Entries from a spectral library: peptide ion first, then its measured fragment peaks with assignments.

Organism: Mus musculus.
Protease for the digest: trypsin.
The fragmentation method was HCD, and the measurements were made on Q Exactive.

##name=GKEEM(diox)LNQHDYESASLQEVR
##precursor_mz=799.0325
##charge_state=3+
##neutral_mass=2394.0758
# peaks
169.0972  12.2 <b2-NH3>;
175.1187  20.7 <y1>;
186.1234  74.5 <b2>;
274.1868  37.5 <y2>;
297.1544  14.4 <b3-H2O>;
315.1648  23.5 <b3>;
403.2283  10.8 <y3>;
531.2886  26.5 <y4>;
536.2476  17.4;
550.2446  17.1 <b9^2+>;
607.7577  92.4 <b10^2+>;
644.3733  22.7 <y5>;
675.2878  15.5;
689.2879  27.5 <b11^2+>;
717.3315  24.8 <y12^2+>;
731.4026  47.7 <y6>;
753.8075  47.7 <b12^2+>;
780.0276  12.1 <y19^3+>;
780.3521  10.8;
793.0275  38.0 <precursor-H2O^3+>;
793.3596  70.1 <precursor-NH3^3+>;
797.3269  21.6 <b13^2+>;
802.4365  34.8 <y7>;
803.4495  11.4;
832.8384  13.0 <b14^2+>;
838.3870  20.7 <y14^2+>;
876.3600  12.1 <b15^2+>;
889.4713  88.2 <y8>;
894.9263  12.2 <y15^2+>;
962.4239  17.8 <b8>;
976.4458  25.9 <y16^2+>;
1018.5171  62.1 <y9>;
1031.9656  12.7 <y17-H2O^2+>;
1040.9677  41.3 <y17^2+>;
1061.4581  11.5 <b18^2+>;
1096.4775  26.4 <y18-H2O^2+>;
1105.4868  100.0 <y18^2+>;
1181.5797  56.5 <y10>;
1296.6044  50.3 <y11>;
1433.6735  11.2 <y12>
//
How sure: very likely, 90%

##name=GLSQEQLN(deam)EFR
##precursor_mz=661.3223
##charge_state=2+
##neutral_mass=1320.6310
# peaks
101.0710  17.9 <imm(Q)>;
105.0662  10.2;
120.0809  29.4 <imm(F)>;
143.1176  100.0 <a2>;
171.1129  38.3 <b2>;
175.1188  23.0 <y1>;
185.1644  27.0;
201.0861  6.0;
213.1595  8.2;
216.0970  37.4 <internal SQ>;
233.1643  27.5;
257.1605  7.5;
258.1446  7.2 <b3>;
261.1590  18.2;
322.1870  42.7 <y2>;
332.1963  6.3;
345.1398  6.7 <internal SQE>;
451.2285  46.6 <y3>;
514.9345  7.5;
515.2590  9.6;
523.7441  17.5 <y8-H2O^2+>;
566.2554  98.4 <y4>;
567.7538  6.2 <y9-NH3^2+>;
576.2630  7.6 <y9^2+>;
643.7967  8.6;
679.3360  46.9 <y5>;
771.8928  57.8;
772.8833  6.2;
790.3745  7.6 <y6-NH3>;
807.4007  55.7 <y6>;
858.3975  10.4;
859.3884  35.9;
860.4039  32.9;
918.4308  7.7 <y7-H2O>;
936.4387  76.3 <y7>;
1047.4884  6.3;
1060.4725  22.1;
1064.4940  17.1 <y8>;
1122.5656  10.2;
1151.5375  37.3 <y9>
//
How sure: near certain, 99%

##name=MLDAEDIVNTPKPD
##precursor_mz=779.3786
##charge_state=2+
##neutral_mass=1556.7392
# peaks
129.1026  6.8;
172.1153  19.9;
217.1362  100.0 <a2>;
226.1547  37.9 <internal PK>;
228.1367  4.8;
231.0971  54.5 <y2>;
245.1309  37.8 <b2>;
300.1532  5.7 <internal LDA>;
316.1135  8.2 <internal DAE>;
360.1589  44.0 <b3>;
403.2026  5.7 <a4>;
431.1398  9.4 <internal DAED>;
431.1969  7.1 <b4>;
456.2428  40.6 <y4>;
544.2249  7.9;
557.2919  21.4 <y5>;
671.3347  43.6 <y6>;
675.2635  21.6 <b6>;
770.3993  41.7 <y7>;
788.3522  6.9 <b7>;
883.4894  24.6 <y8>;
887.4251  8.2 <b8>;
891.4399  5.7;
998.5165  40.6 <y9>;
1127.5538  26.7 <y10>;
1128.5365  8.2;
1198.6005  24.5 <y11>;
1296.5900  7.1 <y12-NH3>;
1313.6222  74.7 <y12>
//
How sure: near certain, 99%

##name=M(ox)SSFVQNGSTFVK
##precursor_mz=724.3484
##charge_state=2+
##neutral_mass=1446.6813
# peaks
120.0808  23.1 <imm(F)>;
129.1022  12.3 <y1-H2O>;
147.1122  26.8 <y1>;
171.0760  11.7 <b2-CH4SO>;
175.1195  9.3;
187.1438  24.1;
207.0797  32.7 <a2>;
210.0251  10.7;
217.0648  9.7 <b2-H2O>;
231.0972  8.2;
235.0743  100.0 <b2>;
244.0922  27.9;
246.1809  9.7 <y2>;
304.0958  27.9 <b3-H2O>;
322.1036  9.8 <b3>;
345.1398  9.6;
393.2499  11.3 <y3>;
423.1727  8.1;
451.1639  26.5 <b4-H2O>;
488.2202  9.2;
538.2288  8.0;
540.2507  8.0;
573.7866  11.8;
617.3137  10.4;
638.3464  25.1 <y6>;
706.8279  8.2;
728.9179  11.0;
729.0288  13.0;
745.3770  24.1;
752.3874  48.6 <y7>;
858.4583  8.6;
862.4362  8.3 <y8-H2O>;
863.4152  38.3 <y8-NH3>;
880.4487  82.0 <y8>;
959.5009  29.9;
979.5201  70.0 <y9>;
1126.5872  45.1 <y10>;
1213.6085  37.7 <y11>;
1233.5912  9.0;
1300.6583  9.0 <y12>
//
How sure: near certain, 99%